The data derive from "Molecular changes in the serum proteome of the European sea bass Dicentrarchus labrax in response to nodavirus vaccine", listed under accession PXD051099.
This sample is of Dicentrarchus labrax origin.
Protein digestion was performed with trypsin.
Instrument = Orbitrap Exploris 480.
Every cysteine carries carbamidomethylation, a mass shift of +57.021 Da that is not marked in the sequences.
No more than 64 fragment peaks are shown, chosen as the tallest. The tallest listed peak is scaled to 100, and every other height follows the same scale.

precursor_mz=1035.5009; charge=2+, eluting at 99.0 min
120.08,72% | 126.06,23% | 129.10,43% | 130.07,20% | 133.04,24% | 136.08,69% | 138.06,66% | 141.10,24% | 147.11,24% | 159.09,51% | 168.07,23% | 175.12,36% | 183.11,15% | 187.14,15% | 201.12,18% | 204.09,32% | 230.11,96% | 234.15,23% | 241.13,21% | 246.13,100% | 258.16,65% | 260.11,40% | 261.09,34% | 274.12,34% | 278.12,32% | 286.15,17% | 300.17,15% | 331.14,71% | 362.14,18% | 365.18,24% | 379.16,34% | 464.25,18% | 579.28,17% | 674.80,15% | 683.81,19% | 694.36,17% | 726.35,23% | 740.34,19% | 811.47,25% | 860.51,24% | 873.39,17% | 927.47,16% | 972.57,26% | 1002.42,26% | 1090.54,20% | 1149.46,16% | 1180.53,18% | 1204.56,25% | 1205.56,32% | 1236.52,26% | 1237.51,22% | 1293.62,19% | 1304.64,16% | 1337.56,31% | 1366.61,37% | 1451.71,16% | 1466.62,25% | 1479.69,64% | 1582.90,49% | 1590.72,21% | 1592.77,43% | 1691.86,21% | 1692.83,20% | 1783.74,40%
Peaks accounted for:
278.12	y2 +QM
379.16	y3 +T
300.17	b2 +IW
873.39	b7
1366.61	b12
683.81	b12^2+
1479.69	b13 +L
740.34	b13^2+
1592.77	b14 +L
1691.86	b15 +V
260.11	y2-H2O
261.09	y2-NH3
362.14	y3-NH3
1204.56	b10-H2O
674.80	b12-H2O^2+
120.08	imm. F
136.08	imm. Y
159.09	imm. W
1205.56	b10-H2O M+1
Proposed peptide: IWGTDYHTTFSGLLVTQM 90%
PTMs: none
Molecular formula: C95H140N22O28S
Calculated monoisotopic mass: 2068.9928 Da
Share of listed intensity explained: 33%
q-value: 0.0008
Species: Dicentrarchus labrax
Residues whose order the peaks leave open: I1-W2, G3-H7, T8-G12, Q17-M18